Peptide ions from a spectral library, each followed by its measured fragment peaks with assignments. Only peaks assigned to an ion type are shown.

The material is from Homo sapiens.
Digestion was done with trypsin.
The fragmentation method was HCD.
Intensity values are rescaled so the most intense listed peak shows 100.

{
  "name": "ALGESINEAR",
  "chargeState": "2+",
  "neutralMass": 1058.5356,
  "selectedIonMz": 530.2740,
  "mz": [157.134,159.076,171.113,175.118,185.129,187.071,201.086,216.096,226.082,242.148,244.091,246.154,300.155,375.196,489.243,494.760,521.270,602.322,689.358,818.402,857.407,875.422],
  "intensity": [48,2,2,4,18,9,2,2,2,4,2,10,2,2,13,2,2,8,41,7,4,100],
  "ann": ["a(2)","int(GE-CO)","int(LG)","y(1)","b(2)","int(GE)","int(EA)","int(NE-CO)","int(NE-H2O)","b(3)","int(NE)","y(2)","int(LGE)","y(3)","y(4)","y(9)^2+","precursor-H2O^2+","y(5)","y(6)","y(7)","y(8)-H2O","y(8)"]
}
Assignment confidence: near certain

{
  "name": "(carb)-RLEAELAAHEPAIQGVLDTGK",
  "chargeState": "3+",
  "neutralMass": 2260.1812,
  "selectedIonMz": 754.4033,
  "mz": [101.071,110.072,129.102,130.086,147.113,169.097,204.134,267.109,305.182,413.724,420.209,509.259,517.773,533.293,549.812,573.781,582.294,630.820,642.321,666.339,682.863,689.383,722.881,723.382,748.399,748.728,800.417,815.421,817.443,826.445,864.956,869.489,880.452,897.479,930.529,979.008,1001.567,1034.535,1098.616,1146.557,1163.580,1227.661],
  "intensity": [9,97,20,9,19,12,15,14,30,9,11,9,53,13,19,21,100,7,11,16,8,20,7,8,8,22,12,10,13,17,8,8,16,67,9,8,7,9,94,7,13,11],
  "ann": ["Q immonium","H immonium","y(1)-H2O","y(1)-NH3","y(1)","int(PA)","y(2)","int(HE)","y(3)","b(7)^2+","y(4)","b(9)-NH3^2+","b(9)^2+","y(5)","y(11)^2+","b(10)-NH3^2+","b(10)^2+","b(11)^2+","b(5)","b(12)^2+","y(13)^2+","y(7)","b(13)^2+","b(13)^2+ isotope","precursor-H2O^3+","precursor-NH3^3+","y(8)-NH3","b(15)^2+","y(8)","b(7)","b(16)^2+","a(8)","b(8)-NH3","b(8)","y(9)","b(18)^2+","y(10)","b(9)","y(11)","b(10)-NH3","b(10)","y(12)"]
}
Assignment confidence: near certain

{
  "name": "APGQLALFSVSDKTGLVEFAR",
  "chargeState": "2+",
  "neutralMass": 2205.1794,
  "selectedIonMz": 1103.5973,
  "mz": [120.081,141.102,169.097,175.119,283.140,354.176,393.224,396.224,439.266,450.234,467.262,510.306,521.272,522.268,538.298,580.345,621.335,623.391,634.361,651.382,791.442,798.450,870.463,892.485,927.013,927.520,1019.559,1020.575,1068.074,1068.580,1094.597,1095.091,1135.604,1222.642,1321.710,1408.744,1555.808,1556.815,1668.899,1669.895,1739.939,1740.940,1853.012,1854.027],
  "intensity": [14,20,16,25,74,41,24,33,28,24,71,16,16,27,43,25,20,20,13,47,23,32,15,26,12,20,26,79,28,44,32,62,25,85,31,90,94,100,50,56,42,60,13,18],
  "ann": ["F immonium","a(2)","b(2)","y(1)","int(PGQ)","b(4)","y(3)","int(PGQL)","a(5)","b(5)-NH3","b(5)","a(6)","b(6)-NH3","y(4)","b(6)","int(PGQLAL)","y(5)","a(7)","b(7)-NH3","b(7)","y(7)","b(8)","y(16)^2+","y(8)","y(17)^2+","y(17)^2+ isotope","y(19)^2+","y(9)","y(20)^2+","y(20)^2+ isotope","precursor-H2O^2+","precursor-NH3^2+","y(10)","y(11)","y(12)","y(13)","y(14)","y(14) isotope","y(15)","y(15) isotope","y(16)","y(16) isotope","y(17)","y(17) isotope"]
}
Assignment confidence: near certain